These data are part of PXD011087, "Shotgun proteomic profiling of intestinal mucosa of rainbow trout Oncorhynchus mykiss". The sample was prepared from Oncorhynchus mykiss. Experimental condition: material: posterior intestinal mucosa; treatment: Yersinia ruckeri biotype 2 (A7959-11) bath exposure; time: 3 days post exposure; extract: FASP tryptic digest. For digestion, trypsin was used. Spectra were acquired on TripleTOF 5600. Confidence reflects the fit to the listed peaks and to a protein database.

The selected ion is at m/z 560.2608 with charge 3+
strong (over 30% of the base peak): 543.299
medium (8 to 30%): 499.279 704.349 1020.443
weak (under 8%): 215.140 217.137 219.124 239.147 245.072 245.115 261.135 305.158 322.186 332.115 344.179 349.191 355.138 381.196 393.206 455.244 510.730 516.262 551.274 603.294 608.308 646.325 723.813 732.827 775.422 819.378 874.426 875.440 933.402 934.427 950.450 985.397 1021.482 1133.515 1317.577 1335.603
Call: TLEDSISNDTSGHFR [0.99]
Modified residues: none; Monoisotopic mass: 1677.7594 Da; Precursor mass error: +0.7 ppm; Intensity explained: 29%
Assignments: b2+ at 215.140; y2-NH3+ at 305.158; y2+ at 322.186; b3+ at 344.179; y9++ at 510.730; y4+ at 516.262; y5+ at 603.294; y6+ at 704.349; y13-H2O++ at 723.813; y13++ at 732.827; y7+ at 819.378; y8+ at 933.402; y9+ at 1020.443; y10+ at 1133.515; y12-H2O+ at 1317.577; y12+ at 1335.603